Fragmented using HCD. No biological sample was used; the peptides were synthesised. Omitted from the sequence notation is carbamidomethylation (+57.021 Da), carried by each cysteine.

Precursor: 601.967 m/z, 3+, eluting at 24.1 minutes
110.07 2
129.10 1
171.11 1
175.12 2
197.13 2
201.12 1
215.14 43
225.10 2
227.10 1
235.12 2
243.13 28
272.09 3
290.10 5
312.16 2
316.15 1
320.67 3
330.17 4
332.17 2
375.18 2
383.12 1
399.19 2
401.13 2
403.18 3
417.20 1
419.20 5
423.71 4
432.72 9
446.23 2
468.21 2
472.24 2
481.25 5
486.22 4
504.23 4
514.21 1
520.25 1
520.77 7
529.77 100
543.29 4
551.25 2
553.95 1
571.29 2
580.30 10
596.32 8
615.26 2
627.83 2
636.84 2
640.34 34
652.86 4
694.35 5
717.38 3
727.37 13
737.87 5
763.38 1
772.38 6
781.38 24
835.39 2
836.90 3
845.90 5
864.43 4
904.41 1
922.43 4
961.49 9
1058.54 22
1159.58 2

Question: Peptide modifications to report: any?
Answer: Nope.

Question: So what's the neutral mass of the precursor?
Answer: Neutral mass = 3 × (m/z − 1.00728) = 1802.879 Da.

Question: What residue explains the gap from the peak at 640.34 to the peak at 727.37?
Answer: For a gap of 87.03, the match is serine (S), with residue mass 87.03.

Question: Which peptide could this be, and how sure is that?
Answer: LESSDLTPPHSPPPSSR (prob. 0.99)

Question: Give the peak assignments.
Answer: 110.07 is Imm-H | 175.12 is y1 | 215.14 is a2 | 225.10 is int. HS | 235.12 is int. PH | 243.13 is b2 | 272.09 is int. SSD-H2O | 290.10 is int. SSD | 312.16 is b3-H2O | 316.15 is int. SDL | 320.67 is y6++ | 330.17 is b3 | 332.17 is int. PPH | 399.19 is b4-H2O | 403.18 is int. SSDL | 417.20 is b4 | 419.20 is int. PPHS | 423.71 is y8-H2O++ | 432.72 is y8++ | 446.23 is y4 | 472.24 is y9-H2O++ | 481.25 is y9++ | 514.21 is b5-H2O | 520.77 is y10-H2O++ | 529.77 is y10++ | 543.29 is y5 | 571.29 is y11-H2O++ | 580.30 is y11++ | 627.83 is y12-H2O++ | 636.84 is y12++ | 640.34 is y6 | 694.35 is y13++ | 727.37 is y7 | 737.87 is y14++ | 772.38 is y15-H2O++ | 781.38 is y15++ | 836.90 is y16-H2O++ | 845.90 is y16++ | 864.43 is y8 | 961.49 is y9 | 1058.54 is y10 | 1159.58 is y11

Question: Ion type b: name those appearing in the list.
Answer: b2, b3 and b4.

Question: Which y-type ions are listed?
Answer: y1, y4, y5, y6, y7, y8, y9, y10, y11, y12, y13, y14, y15 and y16.